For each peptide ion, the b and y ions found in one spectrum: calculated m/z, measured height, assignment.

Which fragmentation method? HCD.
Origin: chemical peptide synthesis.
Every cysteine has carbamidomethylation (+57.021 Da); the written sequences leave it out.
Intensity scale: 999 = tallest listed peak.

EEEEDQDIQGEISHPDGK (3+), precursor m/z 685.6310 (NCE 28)
147.113 62 y1
204.134 343 y2
259.092 593 b2
320.656 52 y6++
377.198 146 y7++
388.135 62 b3
416.214 708 y4
470.230 562 y9++
534.259 406 y10++
553.273 125 y5
590.801 406 y11++
640.305 375 y6
648.315 677 y12++
712.344 416 y13++
753.389 250 y7
769.858 999 y14++
834.379 583 y15++
875.290 166 b7
882.432 62 y8
898.900 645 y16++
939.453 749 y9
963.422 52 y17++
1067.512 323 y10
1295.623 52 y12

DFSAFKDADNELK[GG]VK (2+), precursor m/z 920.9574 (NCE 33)
147.113 240 y1
246.181 430 y2
263.103 689 b2
350.135 559 b3
421.172 400 b4
488.319 729 y3
568.240 150 b5
601.403 340 y4
637.341 280 y10++
696.335 80 b6
710.875 210 y11++
730.446 130 y5
746.394 140 y12++
789.910 220 y13++
811.362 300 b7
844.489 460 y6
863.444 160 y14++
882.399 190 b8
959.516 240 y7
997.426 200 b9
1030.553 430 y8
1111.469 90 b10
1145.580 999 y9
1240.512 150 b11
1273.675 639 y10
1353.596 200 b12
1420.743 280 y11
1491.780 70 y12
1578.812 70 y13

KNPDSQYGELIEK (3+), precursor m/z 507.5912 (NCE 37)
147.113 330 y1
251.665 10 y4++
271.632 20 b5++
276.155 519 y2
335.661 10 b6++
340.198 50 b3
389.239 400 y3
426.229 20 y7++
455.225 390 b4
502.324 380 y4
542.257 220 b5
631.366 130 y5
670.315 290 b6
688.388 999 y6
851.451 370 y7
1019.443 20 b9
1132.527 10 b10

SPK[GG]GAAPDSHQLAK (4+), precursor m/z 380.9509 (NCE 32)
147.113 450 y1
185.092 350 b2
214.119 70 b3++
218.150 310 y2
278.148 20 b5++
298.679 160 y5++
299.159 300 y8+++
331.234 130 y3
342.195 340 y6++
399.709 250 y7++
427.230 160 b3
448.235 999 y8++
459.293 260 y4
483.754 130 y9++
484.251 110 b4
547.783 60 y11++
555.289 200 b5
596.352 160 y5
626.326 90 b6
683.383 390 y6
798.410 410 y7
838.405 40 b8
895.463 270 y8
966.500 30 y9

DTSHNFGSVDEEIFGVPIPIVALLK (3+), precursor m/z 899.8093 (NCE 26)
217.082 10 b2
377.265 70 y7++
444.318 20 y4
482.334 60 y9++
530.720 30 b10++
531.868 20 y10++
543.386 30 y5
555.216 20 b5
595.241 60 b11++
659.763 180 b12++
702.284 50 b6
716.305 50 b13++
753.523 240 y7
759.306 20 b7
789.839 20 b14++
818.350 50 b15++
846.338 20 b8
866.607 30 y8
945.406 70 b9
963.660 999 y9
1060.433 40 b10
1062.729 60 y10
1119.750 240 y11
1189.476 60 b11
1266.818 130 y12
1318.518 230 b12
1379.902 20 y13
1431.602 90 b13
1578.671 10 b14
1635.692 40 b15
1734.761 20 b16

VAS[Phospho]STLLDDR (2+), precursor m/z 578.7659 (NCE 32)
171.113 430 b2
175.119 380 y1
290.146 979 y2
316.174 10 y5++
338.111 140 b3
366.698 20 y6++
405.173 500 y3
518.257 999 y4
631.341 779 y5
732.389 629 y6
819.421 430 y7
986.419 290 y8
1057.456 50 y9

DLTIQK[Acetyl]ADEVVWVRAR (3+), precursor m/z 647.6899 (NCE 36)
175.119 170 y1
229.118 370 b2
246.156 60 y2
330.166 240 b3
344.206 40 y5++
393.740 20 y6++
402.257 40 y3
443.275 130 y7++
501.326 10 y4
507.796 559 y8++
565.309 210 y9++
600.828 639 y10++
685.881 749 y11++
687.405 70 y5
749.910 999 y12++
786.473 50 y6
806.452 609 y13++
848.457 60 b14++
856.976 699 y14++
885.542 60 y7
1014.584 80 y8
1129.611 20 y9
1200.648 50 y10
1370.754 10 y11

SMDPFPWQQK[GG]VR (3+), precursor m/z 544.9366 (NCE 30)
175.119 70 y1
219.080 240 b2
274.187 70 y2
334.107 180 b3
431.159 40 b4
479.764 40 y6++
516.325 90 y3
528.291 999 y7++
578.228 40 b5
601.825 250 y8++
644.384 250 y4
650.352 350 y9++
675.281 30 b6
707.865 210 y10++
772.442 240 y5
958.522 90 y6
1055.574 480 y7
1202.643 30 y8

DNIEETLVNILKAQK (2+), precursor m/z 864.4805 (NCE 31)
147.113 130 y1
230.077 999 b2
275.171 90 y2
343.161 390 b3
346.208 310 y3
472.204 220 b4
474.303 310 y4
564.361 30 y10++
587.388 260 y5
601.246 100 b5
628.882 70 y11++
693.404 220 y12++
700.472 110 y6
702.294 160 b6
749.946 190 y13++
806.967 90 y14++
814.515 529 y7
815.378 80 b7
913.583 559 y8
914.447 70 b8
1026.667 300 y9
1028.490 40 b9
1127.715 490 y10
1141.573 110 b10
1254.658 20 b11
1256.757 360 y11
1385.800 400 y12
1453.790 50 b13
1498.884 30 y13
1581.848 40 b14